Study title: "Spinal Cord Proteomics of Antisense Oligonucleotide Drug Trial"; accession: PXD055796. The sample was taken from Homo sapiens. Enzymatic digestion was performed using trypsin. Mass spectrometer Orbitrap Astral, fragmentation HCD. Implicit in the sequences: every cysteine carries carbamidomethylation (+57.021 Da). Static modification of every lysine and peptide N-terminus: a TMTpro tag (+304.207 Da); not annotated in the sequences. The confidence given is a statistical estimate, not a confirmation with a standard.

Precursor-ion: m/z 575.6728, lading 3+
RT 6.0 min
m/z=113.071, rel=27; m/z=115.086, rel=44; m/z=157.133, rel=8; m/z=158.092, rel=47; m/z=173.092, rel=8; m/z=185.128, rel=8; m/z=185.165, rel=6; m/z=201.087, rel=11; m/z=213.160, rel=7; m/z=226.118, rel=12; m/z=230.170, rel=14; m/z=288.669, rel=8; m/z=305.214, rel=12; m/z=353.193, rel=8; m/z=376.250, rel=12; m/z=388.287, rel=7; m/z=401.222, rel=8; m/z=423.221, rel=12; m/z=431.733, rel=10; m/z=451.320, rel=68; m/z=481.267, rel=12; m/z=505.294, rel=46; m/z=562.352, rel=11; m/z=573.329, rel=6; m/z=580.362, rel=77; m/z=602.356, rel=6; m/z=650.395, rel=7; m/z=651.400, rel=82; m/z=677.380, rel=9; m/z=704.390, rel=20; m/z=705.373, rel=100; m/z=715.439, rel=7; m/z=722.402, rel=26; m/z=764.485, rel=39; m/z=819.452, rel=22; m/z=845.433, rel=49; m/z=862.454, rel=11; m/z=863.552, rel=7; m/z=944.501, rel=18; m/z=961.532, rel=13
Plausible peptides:
1. TNENVVLAEK (firm)
Mods: only the fixed ones
Monoisotopic mass: 1723.9965 Da
Mass error: +0.0 ppm
Taxon: Homo sapiens
Measured neutral mass: 1723.997 Da
Stretches of unproven order: T1-V5
Fragment matches: 157.133: int. LA-CO | 173.092: int. AE-CO | 185.128: int. LA | 185.165: int. VL-CO | 201.087: int. AE | 213.160: int. VL | 305.214: tag ion | 451.320: y1 | 562.352: y2-H2O | 580.362: y2 | 651.400: y3 | 764.485: y4 | 845.433: b5-NH3 | 862.454: b5 | 863.552: y5 | 944.501: b6-NH3 | 961.532: b6